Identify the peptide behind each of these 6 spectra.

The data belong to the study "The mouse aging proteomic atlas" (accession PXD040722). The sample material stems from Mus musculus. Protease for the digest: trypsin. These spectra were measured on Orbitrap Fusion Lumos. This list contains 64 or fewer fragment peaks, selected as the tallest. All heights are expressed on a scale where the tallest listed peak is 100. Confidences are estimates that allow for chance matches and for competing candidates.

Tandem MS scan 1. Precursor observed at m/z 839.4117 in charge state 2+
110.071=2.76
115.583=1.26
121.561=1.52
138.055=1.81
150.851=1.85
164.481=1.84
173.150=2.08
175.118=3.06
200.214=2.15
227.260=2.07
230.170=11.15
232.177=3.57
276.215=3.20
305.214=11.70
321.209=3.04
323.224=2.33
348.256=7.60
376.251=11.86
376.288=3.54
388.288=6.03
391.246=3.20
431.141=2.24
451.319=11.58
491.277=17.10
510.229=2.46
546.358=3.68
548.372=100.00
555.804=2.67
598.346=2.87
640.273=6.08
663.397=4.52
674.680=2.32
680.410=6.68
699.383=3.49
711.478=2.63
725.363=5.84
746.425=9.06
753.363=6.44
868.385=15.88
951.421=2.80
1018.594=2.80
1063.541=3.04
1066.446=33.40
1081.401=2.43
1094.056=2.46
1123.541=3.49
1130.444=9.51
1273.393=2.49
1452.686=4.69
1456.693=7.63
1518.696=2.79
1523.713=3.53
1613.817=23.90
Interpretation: [+304.2071]-ADC[+45.9877]LDM[+15.9949]DPK[+304.2071] (prob. 0.90)
Explained peaks: y1 = 451.319, y2 = 548.372, y3 = 663.397, b1 = 376.251, b2 = 491.277, b3 = 640.273, b4 = 753.363, b5 = 868.385, b7 = 1130.444, y7-64 = 1123.541, b6-64 = 951.421, b7-64 = 1066.446, a1 = 348.256, a4 = 725.363, whole tag = 305.214

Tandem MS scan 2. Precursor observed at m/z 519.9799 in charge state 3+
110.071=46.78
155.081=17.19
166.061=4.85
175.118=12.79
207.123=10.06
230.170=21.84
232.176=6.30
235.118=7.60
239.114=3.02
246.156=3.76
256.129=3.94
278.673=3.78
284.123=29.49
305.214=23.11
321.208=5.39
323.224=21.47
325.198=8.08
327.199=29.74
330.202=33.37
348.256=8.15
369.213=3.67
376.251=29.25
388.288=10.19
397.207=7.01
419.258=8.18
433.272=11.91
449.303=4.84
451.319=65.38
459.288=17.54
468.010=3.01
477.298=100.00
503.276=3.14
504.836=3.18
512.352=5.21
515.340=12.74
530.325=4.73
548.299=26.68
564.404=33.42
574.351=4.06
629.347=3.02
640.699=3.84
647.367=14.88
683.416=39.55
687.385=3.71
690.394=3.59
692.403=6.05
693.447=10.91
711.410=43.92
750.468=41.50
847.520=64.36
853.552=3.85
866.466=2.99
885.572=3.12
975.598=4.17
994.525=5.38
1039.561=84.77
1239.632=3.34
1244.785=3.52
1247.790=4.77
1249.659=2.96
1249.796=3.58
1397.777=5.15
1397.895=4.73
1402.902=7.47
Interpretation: (+304.21)-ATPHPGELK(+304.21) (prob. 0.99)
Molecular formula: C58[13C]14H118N14[15N]4O19; Theoretical neutral mass: 1556.9172 Da; Backbone bonds with an ion: 8 of 8; Order not fixed by the main ion series: none
Explained peaks: y1 = 451.319, y2 = 564.404, y3 = 693.447, y4 = 750.468, y5 = 847.520, b1 = 376.251, b2 = 477.298, b3 = 574.351, b4 = 711.410, b7 = 994.525, b2-18 = 459.288, a1 = 348.256, a2 = 449.303, a4 = 683.416, int. PG = 155.081, int. PH-28 = 207.123, int. PH = 235.118, int. PGE = 284.123, int. PGEL = 397.207, immonium H = 110.071, whole tag = 305.214

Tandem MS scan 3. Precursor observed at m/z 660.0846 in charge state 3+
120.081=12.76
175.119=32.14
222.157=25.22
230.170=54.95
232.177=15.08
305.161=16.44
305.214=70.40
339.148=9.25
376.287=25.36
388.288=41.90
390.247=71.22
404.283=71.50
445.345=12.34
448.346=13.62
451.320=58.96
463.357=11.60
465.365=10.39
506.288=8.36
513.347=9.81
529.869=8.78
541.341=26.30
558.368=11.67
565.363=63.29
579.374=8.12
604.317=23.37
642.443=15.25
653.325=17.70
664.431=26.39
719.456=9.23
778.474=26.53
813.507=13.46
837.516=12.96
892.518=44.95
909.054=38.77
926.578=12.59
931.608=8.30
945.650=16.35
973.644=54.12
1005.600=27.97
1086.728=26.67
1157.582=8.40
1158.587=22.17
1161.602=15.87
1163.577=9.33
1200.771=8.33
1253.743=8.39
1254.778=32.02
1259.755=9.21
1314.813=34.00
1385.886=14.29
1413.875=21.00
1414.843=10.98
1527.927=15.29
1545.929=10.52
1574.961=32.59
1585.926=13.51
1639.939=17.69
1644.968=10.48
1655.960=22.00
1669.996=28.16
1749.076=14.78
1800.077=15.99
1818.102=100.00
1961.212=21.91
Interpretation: (+304.21)-VHK(+304.21)INNVNK(+304.21) (prob. 0.99)
Molecular formula: C70[13C]21H155N19[15N]6O22; Theoretical neutral mass: 1977.2305 Da; Backbone bonds with an ion: 8 of 8; Order not fixed by the main ion series: none
Explained peaks: y1 = 451.320, y2 = 565.363, y3 = 664.431, y4 = 778.474, y5 = 892.518, y6 = 1005.600, y7^2+ = 719.456, y8 = 1574.961, b1 = 404.283, b2 = 541.341, b3 = 973.644, b4 = 1086.728, b5 = 1200.771, b6 = 1314.813, b7 = 1413.875, b8 = 1527.927, a1 = 376.287, a2 = 513.347, a3 = 945.650, a7 = 1385.886, whole tag = 305.214

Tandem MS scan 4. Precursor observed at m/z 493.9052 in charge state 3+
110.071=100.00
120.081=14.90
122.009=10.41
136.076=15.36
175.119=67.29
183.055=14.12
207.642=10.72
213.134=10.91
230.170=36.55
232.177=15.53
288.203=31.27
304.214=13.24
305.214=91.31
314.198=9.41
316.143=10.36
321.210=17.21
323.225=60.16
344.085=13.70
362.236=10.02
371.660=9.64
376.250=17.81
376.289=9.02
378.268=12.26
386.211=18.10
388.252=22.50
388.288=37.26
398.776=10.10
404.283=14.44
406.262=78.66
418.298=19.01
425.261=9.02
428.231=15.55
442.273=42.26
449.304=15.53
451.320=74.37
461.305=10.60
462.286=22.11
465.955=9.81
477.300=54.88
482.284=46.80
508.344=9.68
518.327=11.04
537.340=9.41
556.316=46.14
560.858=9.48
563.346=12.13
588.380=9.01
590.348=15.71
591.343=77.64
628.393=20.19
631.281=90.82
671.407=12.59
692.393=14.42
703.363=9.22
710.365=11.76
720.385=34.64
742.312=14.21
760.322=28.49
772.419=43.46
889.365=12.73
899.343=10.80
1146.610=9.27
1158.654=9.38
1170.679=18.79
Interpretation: [+304.2071]-TANEEC[+45.9877]GHLR (prob. 0.90)
Explained peaks: y1 = 175.119, y2 = 288.203, y3 = 425.261, y3^2+ = 213.134, y4 = 482.284, y5 = 631.281, y5^2+ = 316.143, y6 = 760.322, y7 = 889.365, b1 = 406.262, b2 = 477.300, b3 = 591.343, b4 = 720.385, y6-18 = 742.312, y6-18^2+ = 371.660, b4-17 = 703.363, a1 = 378.268, a2 = 449.304, a3 = 563.346, a4 = 692.393, int. C[+45.9877]GH = 344.085, immonium H = 110.071, whole tag = 305.214

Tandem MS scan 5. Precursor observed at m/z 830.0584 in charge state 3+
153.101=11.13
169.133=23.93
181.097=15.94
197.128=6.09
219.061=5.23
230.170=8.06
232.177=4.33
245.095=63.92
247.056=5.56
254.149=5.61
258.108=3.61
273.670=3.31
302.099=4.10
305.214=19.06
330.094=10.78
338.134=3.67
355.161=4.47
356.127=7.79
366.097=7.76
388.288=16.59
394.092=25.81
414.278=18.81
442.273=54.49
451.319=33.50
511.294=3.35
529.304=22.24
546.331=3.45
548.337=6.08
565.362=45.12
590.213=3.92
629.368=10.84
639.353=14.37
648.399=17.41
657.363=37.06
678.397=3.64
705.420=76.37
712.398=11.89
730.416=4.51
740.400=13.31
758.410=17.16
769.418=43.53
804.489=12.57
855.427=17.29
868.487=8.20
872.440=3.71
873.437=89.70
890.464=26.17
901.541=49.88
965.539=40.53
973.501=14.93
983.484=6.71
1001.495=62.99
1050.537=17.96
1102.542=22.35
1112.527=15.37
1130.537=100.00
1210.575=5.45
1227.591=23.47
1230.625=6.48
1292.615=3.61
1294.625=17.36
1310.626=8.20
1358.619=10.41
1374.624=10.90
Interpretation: [+304.2071]-HSQTDQEPM[+15.9949]C[+45.9877]PVGM[+15.9949]NK[+304.2071] (prob. 0.90)
Explained peaks: y1 = 451.319, y2 = 565.362, y3 = 712.398, y4 = 769.418, y5 = 868.487, y6 = 965.539, y9 = 1358.619, b1 = 442.273, b2 = 529.304, b3 = 657.363, b4 = 758.410, b5 = 873.437, b6 = 1001.495, b7 = 1130.537, b8 = 1227.591, b9 = 1374.624, y2-17 = 548.337, y3-64 = 648.399, y4-64 = 705.420, y5-64 = 804.489, y6-64 = 901.541, y7-64 = 1050.537, y9-64 = 1294.625, b2-18 = 511.294, b3-18 = 639.353, b4-18 = 740.400, b5-18 = 855.427, b6-18 = 983.484, b7-18 = 1112.527, b9-64 = 1310.626, a1 = 414.278, a3 = 629.368, a4 = 730.416, a6 = 973.501, a7 = 1102.542, int. PV-28 = 169.133, int. PV = 197.128, int. C[+45.9877]P-28 = 219.061, int. PM[+15.9949] = 245.095, int. C[+45.9877]P = 247.056, int. PVG = 254.149, int. QE = 258.108, int. QEP = 355.161, int. PM[+15.9949]C[+45.9877] = 394.092, int. PM[+15.9949]C[+45.9877]PV = 590.213, whole tag = 305.214

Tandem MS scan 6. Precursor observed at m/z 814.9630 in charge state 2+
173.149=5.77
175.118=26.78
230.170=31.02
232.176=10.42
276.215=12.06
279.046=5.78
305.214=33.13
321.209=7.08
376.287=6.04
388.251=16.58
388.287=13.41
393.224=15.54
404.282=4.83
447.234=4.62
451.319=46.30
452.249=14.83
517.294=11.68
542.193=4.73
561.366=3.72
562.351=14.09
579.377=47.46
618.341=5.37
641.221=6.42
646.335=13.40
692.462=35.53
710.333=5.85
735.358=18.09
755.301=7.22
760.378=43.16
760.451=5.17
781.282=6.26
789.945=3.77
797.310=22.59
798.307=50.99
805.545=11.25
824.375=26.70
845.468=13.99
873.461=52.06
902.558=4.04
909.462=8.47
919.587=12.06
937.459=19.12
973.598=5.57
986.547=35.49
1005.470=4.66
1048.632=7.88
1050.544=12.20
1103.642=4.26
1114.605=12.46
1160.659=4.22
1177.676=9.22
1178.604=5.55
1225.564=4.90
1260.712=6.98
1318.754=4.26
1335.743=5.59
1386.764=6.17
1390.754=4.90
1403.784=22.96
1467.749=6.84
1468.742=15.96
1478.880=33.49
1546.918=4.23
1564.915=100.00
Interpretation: (+304.21)-M(+15.99)EENIIQK(+304.21) (prob. 0.99)
Molecular formula: C58[13C]14H123N13[15N]4O22S; Theoretical neutral mass: 1627.9100 Da; Backbone bonds with an ion: 7 of 7; Order not fixed by the main ion series: none
Explained peaks: y1 = 451.319, y2 = 579.377, y3 = 692.462, y4 = 805.545, y5 = 919.587, y6 = 1048.632, y7 = 1177.676, b1 = 452.249, b3 = 710.333, b4 = 824.375, b5 = 937.459, b6 = 1050.544, b7 = 1178.604, y2-18 = 561.366, y2-17 = 562.351, y5-17 = 902.558, b2-64 = 517.294, b3-64 = 646.335, b4-64 = 760.378, b5-64 = 873.461, b6-64 = 986.547, b7-64 = 1114.605, a5 = 909.462, whole tag = 305.214